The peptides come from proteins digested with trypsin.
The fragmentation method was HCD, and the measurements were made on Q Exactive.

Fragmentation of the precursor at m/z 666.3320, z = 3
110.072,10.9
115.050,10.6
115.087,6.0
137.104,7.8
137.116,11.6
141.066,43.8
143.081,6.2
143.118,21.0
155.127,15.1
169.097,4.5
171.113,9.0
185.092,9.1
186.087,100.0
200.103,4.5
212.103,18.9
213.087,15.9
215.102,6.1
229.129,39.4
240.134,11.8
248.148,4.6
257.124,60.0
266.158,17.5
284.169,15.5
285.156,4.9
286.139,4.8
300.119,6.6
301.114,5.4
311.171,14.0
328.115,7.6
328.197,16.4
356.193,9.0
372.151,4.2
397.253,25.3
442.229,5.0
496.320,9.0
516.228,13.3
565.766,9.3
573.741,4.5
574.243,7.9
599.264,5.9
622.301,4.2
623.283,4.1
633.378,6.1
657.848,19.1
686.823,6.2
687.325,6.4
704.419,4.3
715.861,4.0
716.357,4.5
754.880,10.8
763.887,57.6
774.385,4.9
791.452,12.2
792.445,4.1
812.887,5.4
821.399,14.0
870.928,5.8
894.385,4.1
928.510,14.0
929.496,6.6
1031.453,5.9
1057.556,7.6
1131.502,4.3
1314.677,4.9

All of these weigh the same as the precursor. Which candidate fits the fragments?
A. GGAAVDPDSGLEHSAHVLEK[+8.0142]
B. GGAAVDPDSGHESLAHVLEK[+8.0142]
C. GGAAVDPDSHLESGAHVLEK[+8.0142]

A, sequence GGAAVDPDSGLEHSAHVLEK[+8.0142]. Per candidate, the matched b and y ions number 18 for A, 15 for B and 15 for C.

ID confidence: 99%
Peak labels: 110.072: H immonium, 115.050: b2, 115.087: internal AA-CO, 137.116: y1-H2O, 143.081: internal AA, 143.118: internal AV-CO, 155.127: y1, 171.113: internal AV, 185.092: internal DP-CO, 186.087: b3, 200.103: internal GAA, 213.087: internal DP, 215.102: internal VD, 229.129: a4, 257.124: b4, 266.158: y2-H2O, 284.169: y2, 286.139: internal AVD, 300.119: internal PDS, 328.115: internal DPD, 328.197: a5, 356.193: b5, 397.253: y3, 496.320: y4, 599.264: internal PDSGLE, 633.378: y5, 657.848: y12++, 704.419: y6, 754.880: y14-H2O++, 763.887: y14++, 791.452: y7, 812.887: y15-NH3++, 821.399: y15++, 870.928: y16++, 928.510: y8, 1057.556: y9, 1314.677: y12